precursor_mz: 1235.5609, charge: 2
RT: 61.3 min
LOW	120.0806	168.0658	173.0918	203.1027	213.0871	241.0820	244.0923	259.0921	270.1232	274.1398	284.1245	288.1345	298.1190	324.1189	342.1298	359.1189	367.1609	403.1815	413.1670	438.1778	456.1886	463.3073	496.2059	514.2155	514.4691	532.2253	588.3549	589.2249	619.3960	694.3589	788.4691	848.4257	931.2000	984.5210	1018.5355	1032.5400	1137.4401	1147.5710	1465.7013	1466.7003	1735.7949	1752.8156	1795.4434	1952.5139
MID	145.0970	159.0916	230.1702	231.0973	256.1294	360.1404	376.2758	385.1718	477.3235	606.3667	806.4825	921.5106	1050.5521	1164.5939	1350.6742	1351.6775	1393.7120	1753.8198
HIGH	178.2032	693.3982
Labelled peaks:
- y1 +K[TMT6plex], 376.2758
- y2 +T, 477.3235
- y3 +E, 606.3667
- y4 +S, 693.3982
- y5 +L, 806.4825
- y6 +D, 921.5106
- y7 +E, 1050.5521
- y8 +N, 1164.5939
- y9 +W, 1350.6742
- y10 +D, 1465.7013
- y13 +GTE, 1752.8156
- b2 +TA, 173.0918
- b3 +T, 274.1398
- b4 +E, 403.1815
- b5 +E, 532.2253
- y3-H2O, 588.3549
- y5-H2O, 788.4691
- y7-H2O, 1032.5400
- y8-NH3, 1147.5710
- y13-NH3, 1735.7949
- b3-H2O, 256.1294
- b4-H2O, 385.1718
- b5-H2O, 514.2155
- a2, 145.0970
- TE-CO internal, 203.1027
- TE-H2O internal, 213.0871
- TE internal, 231.0973
- EE-H2O internal, 241.0820
- NE internal, 244.0923
- EE internal, 259.0921
- TEE-H2O internal, 342.1298
- NED internal, 359.1189
- TEE internal, 360.1404
- Imm-W, 159.0916
- tag ion, 230.1702
- y9 13C, 1351.6775
- y10 13C, 1466.7003
Candidate peptides:
#1 TATEEWGTEDWNEDLSETK[TMT6plex] | very high, 99%
Calculated mass: 2469.1022 Da; Matched intensity: 67%; Bonds covered: 15 of 18; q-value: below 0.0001

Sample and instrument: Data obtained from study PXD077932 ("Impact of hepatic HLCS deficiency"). Organism of origin: Mus musculus. Sample conditions: run type: fraction series; material: liver; genotype: Hlcs floxed; time: 24 h fasted; tmt mix: eGFP-injected control and iCre-injected Hlcs liver knockout; fraction: 14. Digestion of the proteins employed trypsin. Fragmentation by HCD; spectra measured on Orbitrap Fusion Lumos.